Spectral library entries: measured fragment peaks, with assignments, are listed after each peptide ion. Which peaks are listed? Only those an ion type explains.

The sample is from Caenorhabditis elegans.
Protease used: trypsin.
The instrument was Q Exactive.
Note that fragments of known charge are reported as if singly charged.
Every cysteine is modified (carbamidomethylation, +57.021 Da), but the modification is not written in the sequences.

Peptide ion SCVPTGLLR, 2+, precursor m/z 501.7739
158.092	24	y1-NH3
159.076	25	internal TG
175.119	128	y1
220.075	46	a2
248.070	345	b2
256.129	163	internal PTG
328.707	31	y6 2+
347.139	30	b3
458.310	17	y4
559.355	57	y5
656.408	999	y6
755.477	167	y7
Assignment confidence: confident

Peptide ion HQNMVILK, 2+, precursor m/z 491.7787
147.113	999	y1
249.098	75	b2-NH3
260.197	539	y2
266.125	150	b2
305.641	56	b5 2+
380.167	55	b3
511.208	193	b4
610.275	681	b5
723.359	429	b6
Assignment confidence: confident